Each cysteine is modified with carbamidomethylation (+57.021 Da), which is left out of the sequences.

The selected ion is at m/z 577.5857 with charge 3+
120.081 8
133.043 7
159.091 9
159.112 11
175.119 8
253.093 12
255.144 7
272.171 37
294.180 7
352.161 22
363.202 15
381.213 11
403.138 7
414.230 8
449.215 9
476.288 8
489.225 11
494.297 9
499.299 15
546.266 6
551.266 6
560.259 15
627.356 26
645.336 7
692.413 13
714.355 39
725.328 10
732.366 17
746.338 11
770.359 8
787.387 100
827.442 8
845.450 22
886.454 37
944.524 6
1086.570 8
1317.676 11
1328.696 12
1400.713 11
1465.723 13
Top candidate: KGEDFTCFWAGCPR [good]
Modified residues: only the fixed ones
Monoisotopic mass: 1729.7341 Da
Mass error: +0.7 ppm
Share of listed intensity explained: 19%
Order not shown by the fragments: K1-F8, G11-C12
Explained peaks: y_1 at 175.119, y_2 at 272.171, y_4 at 489.225, y_5 at 560.259, y_6 at 746.338, y_2-NH3 at 255.144, imm(F) at 120.081, imm(C(cam)) at 133.043, imm(W) at 159.091
Another precursor seems to contribute: DHVPPVSLVCQNIPR, charge 3, m/z 577.64; its peaks: b_2 at 253.093, b_3 at 352.161, b_4 at 449.215, y_4 at 499.299, b_5 at 546.266, y_5 at 627.356, b_6 at 645.336, b_7 at 732.366, y_6 at 787.387, b_8 at 845.450, y_7 at 886.454, b_9 at 944.524, y_9 at 1086.570

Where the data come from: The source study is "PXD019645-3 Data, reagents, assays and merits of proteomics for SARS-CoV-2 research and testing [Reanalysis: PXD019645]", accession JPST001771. The sample: material: cells. The peptides come from proteins digested with trypsin. Spectra were acquired on Orbitrap Fusion Lumos.